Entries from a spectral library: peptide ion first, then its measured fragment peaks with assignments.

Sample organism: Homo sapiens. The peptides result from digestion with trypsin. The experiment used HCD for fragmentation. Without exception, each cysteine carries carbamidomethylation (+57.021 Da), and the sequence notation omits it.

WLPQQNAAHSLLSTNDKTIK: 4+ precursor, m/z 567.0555
110.072   169 <imm. H>;
129.103   222 <y1-H2O>;
130.066   162;
130.087   134 <y1-NH3>;
147.113   191 <y1>;
159.092   189 <imm. W>;
170.060   100;
187.087   103;
198.125   93;
200.144   260;
201.124   115;
218.151   393;
226.119   290;
227.155   128;
229.119   79;
255.150   574;
272.176   999 <a2>;
283.144   119;
300.171   214 <b2>;
354.177   75 <int PQQ>;
361.244   85 <y3>;
374.181   170;
408.691   141;
409.187   72;
417.697   320;
460.240   94;
465.234   138;
474.240   204;
488.012   73;
489.341   98 <y4>;
492.265   317 <y18++++>;
492.516   369 <y18++++ isotope>;
530.781   103;
560.600   66;
593.264   65;
617.661   67;
617.995   104;
644.341   89;
650.013   145;
650.348   202;
656.019   689 <y18+++>;
678.883   72 <y12++>;
679.387   82 <y12++ isotope>;
704.341   183;
718.416   82 <y6>;
727.848   67;
731.818   79;
732.322   110;
740.333   657;
740.834   706;
791.346   67;
807.442   66;
819.462   111 <y7>;
853.449   65;
861.966   80 <y16-H2O++>;
862.455   200 <y16-NH3++>;
870.971   187 <y16++>;
904.427   161;
906.491   321 <y8>;
926.482   91 <y17-NH3++>;
935.002   64 <y17++>;
1019.577   207 <y9>;
1132.647   96 <y10>;
1219.694   108 <y11>
Est. probability: 0.99

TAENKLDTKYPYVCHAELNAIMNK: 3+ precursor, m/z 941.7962
104.052   139 <imm. M>;
129.102   999 <y1-H2O>;
130.086   158 <y1-NH3>;
145.097   305 <a2>;
147.112   266 <y1>;
173.092   400 <b2>;
226.118   414;
242.149   141;
243.145   270 <y2-H2O>;
244.128   242 <y2-NH3>;
261.155   779 <y2>;
302.134   145 <b3>;
392.195   701 <y3>;
416.178   188 <b4>;
505.279   142 <y4>;
544.270   166 <b5>;
570.798   147 <y10++>;
580.308   147;
597.334   129;
639.340   130 <b6-H2O>;
651.310   138;
657.358   283 <b6>;
690.357   138 <y6>;
702.377   580;
706.402   383;
772.380   357 <b7>;
773.395   165;
773.698   132;
774.041   213;
803.440   165 <y7>;
815.460   263;
819.487   210;
830.401   473 <y14++>;
841.747   148;
884.766   167;
911.443   194;
911.931   386 <y15++>;
932.472   285 <y8>;
936.127   457 <precursor-NH3+++>;
946.953   155;
1001.523   199 <b9>;
1003.521   484 <y9>;
1011.465   151;
1026.507   192 <y17++>;
1027.008   310 <y17++ isotope>;
1067.512   142 <b18++>;
1084.014   167 <y18++>;
1084.519   308 <y18++ isotope>;
1124.533   146 <b19++>;
1140.572   428 <y10>;
1141.054   410;
1146.580   223 <b10-H2O>;
1160.056   240 <b20++>;
1160.557   409 <b20++ isotope>;
1164.585   219 <b10>;
1216.609   303 <b21++>;
1282.129   154 <b22++>;
1282.615   251 <y11-H2O>;
1300.619   275 <y11>;
1340.134   277;
1411.785   465;
1415.819   360;
1416.797   214;
1659.798   179 <y14>
Est. probability: 0.99

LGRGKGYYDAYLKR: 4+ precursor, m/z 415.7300
110.071   155;
119.049   38;
120.081   560;
129.102   329;
136.075   999 <imm. Y>;
159.094   180;
165.102   121;
171.113   116 <b2>;
172.079   83;
175.118   370 <y1>;
187.089   166;
189.105   132;
193.096   118;
201.123   244;
204.133   66;
207.112   105;
248.114   80;
249.097   170;
266.124   79;
279.098   82;
279.133   624;
286.186   60 <y2-NH3>;
290.185   128 <y4++>;
303.212   326 <y2>;
325.702   272 <y5++>;
352.712   155;
372.654   106;
377.155   64;
377.703   123;
381.203   112;
383.215   110 <y6++>;
385.701   88;
399.242   163 <int GRGK>;
401.262   66;
407.227   88;
424.220   39;
434.246   152;
448.202   82;
450.728   113;
464.746   136 <y7++>;
477.723   76;
486.237   130;
497.739   102;
502.296   75;
505.754   364 <b9++>;
506.253   445 <b9++ isotope>;
512.329   80 <b5>;
516.276   316 <y13+++>;
527.277   83;
541.268   219 <b10++>;
541.759   315;
560.285   255;
561.286   279;
579.360   267 <y4>;
605.269   98;
633.333   116;
650.396   214 <y5>;
660.354   129;
717.376   568;
732.386   102;
763.371   85;
765.422   171 <y6>;
897.423   38;
928.489   55 <y7>
Est. probability: 0.99

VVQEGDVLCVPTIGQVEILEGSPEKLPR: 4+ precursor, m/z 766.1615
101.071   54 <imm. Q>;
104.053   67;
120.081   119;
129.102   76;
133.043   210 <imm. C(cam)>;
136.075   116;
171.112   81 <int IG>;
171.149   118 <a2>;
181.097   79 <int PT-H2O>;
183.113   51;
183.149   57 <int LP-CO>;
185.164   116 <int VL-CO>;
199.107   115 <int PT>;
199.144   82 <b2>;
211.143   48 <int LP>;
213.086   59;
213.159   71 <int VL>;
225.123   52;
232.111   66;
272.171   78 <y2>;
294.179   49;
325.186   90;
327.202   64 <b3>;
430.158   52 <int QEGD>;
455.236   87;
512.193   47;
573.342   50;
596.340   58 <int PTIGQV>;
603.300   113;
628.291   134 <b6>;
655.032   288 <y18+++>;
684.398   120;
686.416   53;
686.737   45;
725.378   59;
727.359   240 <b7>;
739.450   82 <y6>;
767.787   55;
767.949   47;
775.884   86;
826.455   220 <y15++>;
838.459   50;
840.445   146 <b8>;
864.007   46;
864.510   54;
882.993   140 <y16++>;
883.498   283 <y8>;
909.465   133;
933.522   88 <y17++>;
938.507   53;
973.037   85 <y18-H2O++>;
973.540   125 <y18-NH3++>;
982.045   999 <y18++>;
984.571   47;
1000.475   120 <b9>;
1012.538   125 <y9>;
1026.088   66;
1031.591   63 <y19++>;
1047.467   49;
1111.592   52 <y20++>;
1125.622   106 <y10>;
1205.592   80;
1238.717   64 <y11>;
1367.753   76 <y12>
Est. probability: 0.99